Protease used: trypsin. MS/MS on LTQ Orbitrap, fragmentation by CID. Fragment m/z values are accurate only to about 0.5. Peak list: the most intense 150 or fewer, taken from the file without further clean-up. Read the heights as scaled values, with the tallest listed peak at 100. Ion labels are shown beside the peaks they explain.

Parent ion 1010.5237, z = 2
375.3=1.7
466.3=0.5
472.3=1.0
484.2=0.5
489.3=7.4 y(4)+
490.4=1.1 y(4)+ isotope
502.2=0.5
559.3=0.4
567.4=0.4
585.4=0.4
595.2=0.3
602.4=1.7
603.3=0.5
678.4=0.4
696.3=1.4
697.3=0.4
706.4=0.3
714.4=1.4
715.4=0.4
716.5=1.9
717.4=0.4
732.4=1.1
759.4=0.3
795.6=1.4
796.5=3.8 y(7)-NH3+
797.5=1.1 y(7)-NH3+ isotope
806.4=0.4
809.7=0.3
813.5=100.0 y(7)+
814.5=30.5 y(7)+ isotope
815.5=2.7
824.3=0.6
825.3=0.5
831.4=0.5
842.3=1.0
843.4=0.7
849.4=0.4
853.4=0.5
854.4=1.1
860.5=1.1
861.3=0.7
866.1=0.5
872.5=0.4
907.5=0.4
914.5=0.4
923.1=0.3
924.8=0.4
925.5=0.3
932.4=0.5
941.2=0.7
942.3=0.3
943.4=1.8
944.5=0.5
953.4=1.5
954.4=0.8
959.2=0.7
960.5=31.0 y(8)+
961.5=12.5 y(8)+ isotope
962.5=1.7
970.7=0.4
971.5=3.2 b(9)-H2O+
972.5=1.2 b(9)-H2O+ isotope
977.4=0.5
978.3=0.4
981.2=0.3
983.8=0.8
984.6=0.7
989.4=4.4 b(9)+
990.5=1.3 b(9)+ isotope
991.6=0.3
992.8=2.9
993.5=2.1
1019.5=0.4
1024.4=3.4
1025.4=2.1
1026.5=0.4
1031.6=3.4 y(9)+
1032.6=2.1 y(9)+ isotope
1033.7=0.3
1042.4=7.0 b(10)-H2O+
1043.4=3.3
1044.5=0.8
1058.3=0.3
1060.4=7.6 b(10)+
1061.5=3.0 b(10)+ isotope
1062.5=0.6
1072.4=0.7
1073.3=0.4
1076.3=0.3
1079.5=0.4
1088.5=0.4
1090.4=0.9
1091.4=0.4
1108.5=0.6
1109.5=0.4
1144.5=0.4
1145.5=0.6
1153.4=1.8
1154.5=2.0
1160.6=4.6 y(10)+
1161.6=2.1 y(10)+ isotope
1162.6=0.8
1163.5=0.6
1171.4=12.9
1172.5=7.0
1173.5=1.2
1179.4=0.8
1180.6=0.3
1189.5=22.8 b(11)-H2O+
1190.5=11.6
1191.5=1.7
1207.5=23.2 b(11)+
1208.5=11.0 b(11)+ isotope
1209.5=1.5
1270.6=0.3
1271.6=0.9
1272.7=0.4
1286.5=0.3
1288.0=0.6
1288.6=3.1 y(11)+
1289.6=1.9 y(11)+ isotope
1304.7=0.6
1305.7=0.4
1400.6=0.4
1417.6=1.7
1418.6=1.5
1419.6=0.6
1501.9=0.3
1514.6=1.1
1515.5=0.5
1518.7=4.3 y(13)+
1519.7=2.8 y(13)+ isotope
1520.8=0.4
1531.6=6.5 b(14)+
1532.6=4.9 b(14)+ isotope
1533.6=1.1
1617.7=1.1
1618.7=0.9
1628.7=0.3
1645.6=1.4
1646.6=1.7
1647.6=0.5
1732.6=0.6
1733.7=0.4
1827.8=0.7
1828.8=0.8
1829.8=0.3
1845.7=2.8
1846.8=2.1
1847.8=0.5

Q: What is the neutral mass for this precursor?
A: 2019.033 Da, from (m/z − 1.00728) × 2.

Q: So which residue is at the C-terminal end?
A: It is arginine (R).

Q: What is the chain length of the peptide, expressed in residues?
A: It contains 18 residues.

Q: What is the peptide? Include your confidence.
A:
1) TSTIVTEQEAFPNINSLR (99%)

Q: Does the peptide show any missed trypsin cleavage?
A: None.

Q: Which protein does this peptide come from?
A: Peroxidase (KIW84_014625, A0A9D5GZU7, Pisum sativum), residues 98 to 115.